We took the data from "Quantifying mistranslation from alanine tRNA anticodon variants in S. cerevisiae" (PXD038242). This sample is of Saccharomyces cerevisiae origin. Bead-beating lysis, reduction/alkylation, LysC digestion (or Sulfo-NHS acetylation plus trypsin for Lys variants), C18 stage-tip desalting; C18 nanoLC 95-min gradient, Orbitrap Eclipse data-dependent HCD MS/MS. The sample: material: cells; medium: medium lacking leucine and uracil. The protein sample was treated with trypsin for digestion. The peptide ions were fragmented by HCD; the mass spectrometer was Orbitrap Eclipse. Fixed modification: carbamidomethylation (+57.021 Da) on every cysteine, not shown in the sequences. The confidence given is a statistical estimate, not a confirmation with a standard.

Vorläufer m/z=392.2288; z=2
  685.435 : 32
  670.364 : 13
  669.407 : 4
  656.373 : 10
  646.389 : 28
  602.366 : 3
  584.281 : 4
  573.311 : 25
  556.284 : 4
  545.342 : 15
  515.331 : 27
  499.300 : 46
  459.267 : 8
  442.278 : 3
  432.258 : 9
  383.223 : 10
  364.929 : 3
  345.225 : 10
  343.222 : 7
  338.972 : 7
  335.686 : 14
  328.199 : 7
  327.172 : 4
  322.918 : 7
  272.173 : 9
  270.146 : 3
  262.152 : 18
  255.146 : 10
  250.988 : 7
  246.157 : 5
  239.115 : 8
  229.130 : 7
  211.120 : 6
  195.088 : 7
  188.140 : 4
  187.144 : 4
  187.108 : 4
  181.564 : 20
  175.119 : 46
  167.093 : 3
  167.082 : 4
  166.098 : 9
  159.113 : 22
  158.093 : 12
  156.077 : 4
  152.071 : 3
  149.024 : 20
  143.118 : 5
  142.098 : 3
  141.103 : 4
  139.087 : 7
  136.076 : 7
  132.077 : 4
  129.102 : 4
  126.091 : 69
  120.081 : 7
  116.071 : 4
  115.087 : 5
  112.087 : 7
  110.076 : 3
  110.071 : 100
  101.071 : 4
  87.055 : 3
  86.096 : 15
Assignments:
m/z 175.119: y1 +R
m/z 246.157: y2 +A
m/z 345.225: y3 +V
m/z 432.258: y4 +S
m/z 545.342: y5 +I
m/z 646.389: y6 +T
m/z 239.115: b2 +HT
m/z 158.093: y1-NH3
m/z 229.130: y2-NH3
m/z 328.199: y3-NH3
m/z 211.120: a2
m/z 383.223: p-H2O^2+
m/z 86.096: imm. L/I
m/z 110.071: imm. H
m/z 112.087: imm. R-NH3
Assignment: HTISVAR (prob. 0.99)
Formula: C33H58N12O10; Explained intensity: 36%; From protein: Vacuolar protein sorting-associated protein 41 (VPS41, P38959); Position in protein: 758-764; Species: Saccharomyces cerevisiae; Precursor neutral mass: 782.443 Da; Order taken from the database: none